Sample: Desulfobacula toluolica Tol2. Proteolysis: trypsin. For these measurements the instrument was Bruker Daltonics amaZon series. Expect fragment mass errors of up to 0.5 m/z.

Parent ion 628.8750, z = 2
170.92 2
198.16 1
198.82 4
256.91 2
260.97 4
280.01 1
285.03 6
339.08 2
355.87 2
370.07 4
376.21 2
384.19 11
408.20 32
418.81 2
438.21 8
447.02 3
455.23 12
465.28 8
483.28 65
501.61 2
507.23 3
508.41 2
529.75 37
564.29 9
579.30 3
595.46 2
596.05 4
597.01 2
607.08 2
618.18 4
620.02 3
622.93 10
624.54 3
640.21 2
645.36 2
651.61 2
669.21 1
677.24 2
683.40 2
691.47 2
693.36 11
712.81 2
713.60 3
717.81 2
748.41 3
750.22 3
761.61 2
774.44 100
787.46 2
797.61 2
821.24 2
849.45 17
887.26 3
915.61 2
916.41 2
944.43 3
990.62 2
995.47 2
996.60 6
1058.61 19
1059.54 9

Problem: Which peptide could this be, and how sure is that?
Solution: VVGGGLPIGVFGGK
Match confidence: 99%

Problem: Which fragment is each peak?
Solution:
260.97 y3
370.07 b5
408.20 y4
455.23 a6
465.28 b6-H2O
483.28 b6
507.23 y5
529.75 y12++
564.29 y6
579.30 y13++
620.02 prec-H2O++
693.36 b8
774.44 y8
849.45 b10
944.43 y10
996.60 b11
1058.61 y12
1059.54 y12 M+1

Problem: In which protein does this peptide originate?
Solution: Pat: predicted phenylalanine aminotransferase (pat, K0NGE6), residues 273 to 286.

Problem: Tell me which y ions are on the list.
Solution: y3, y4, y5, y6, y8, y10, y12 and y13.